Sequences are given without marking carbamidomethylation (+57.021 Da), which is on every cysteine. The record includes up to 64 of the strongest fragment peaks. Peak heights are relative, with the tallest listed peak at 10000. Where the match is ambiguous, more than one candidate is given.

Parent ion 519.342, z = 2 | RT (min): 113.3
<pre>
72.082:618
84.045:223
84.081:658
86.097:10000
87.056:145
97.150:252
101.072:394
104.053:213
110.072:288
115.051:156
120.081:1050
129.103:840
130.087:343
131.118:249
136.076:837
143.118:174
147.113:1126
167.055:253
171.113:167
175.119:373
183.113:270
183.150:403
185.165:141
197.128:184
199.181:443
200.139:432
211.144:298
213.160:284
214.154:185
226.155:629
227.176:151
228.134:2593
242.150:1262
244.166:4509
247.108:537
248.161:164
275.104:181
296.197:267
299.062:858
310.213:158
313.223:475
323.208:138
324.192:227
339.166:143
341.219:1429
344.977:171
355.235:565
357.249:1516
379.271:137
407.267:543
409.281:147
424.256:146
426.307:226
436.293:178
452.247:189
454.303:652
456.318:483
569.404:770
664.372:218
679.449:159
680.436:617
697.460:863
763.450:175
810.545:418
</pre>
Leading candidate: GGLLQLVLPK
Chance of being right: 0.99
Formula: C49H88N12O12
Intensity explained: 80%
Bonds covered: 8 of 9
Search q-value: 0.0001
Organism: Mus musculus
Observed mass: 1036.669 Da
Order taken from the database: none
Peak assignments: 147.113 y1; 244.166 y2; 357.249 y3; 456.318 y4; 569.404 y5; 697.460 y6; 810.545 y7; 115.051 b2; 228.134 b3; 341.219 b4; 129.103 y1-H2O; 130.087 y1-NH3; 226.155 y2-H2O; 680.436 y6-NH3; 323.208 b4-H2O; 452.247 b5-NH3; 87.056 a2; 200.139 a3; 313.223 a4; 143.118 internal-GL-CO; 171.113 internal-GL; 183.150 internal-LP-CO; 185.165 internal-LV-CO; 199.181 internal-LL-CO; 211.144 internal-LP; 213.160 internal-LV; 214.154 internal-LQ-CO; 227.176 internal-LL; 242.150 internal-LQ; 310.213 internal-VLP; 355.235 internal-LLQ; 454.303 internal-LQLV; 72.082 Imm-V; 84.045 Imm-Q-NH3; 84.081 Imm-K-NH3; 86.097 Imm-L/I; 101.072 Imm-Q

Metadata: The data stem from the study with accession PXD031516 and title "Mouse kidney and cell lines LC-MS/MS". The sample was taken from Mus musculus. The peptides come from proteins digested with trypsin. Precursor fragmentation: HCD.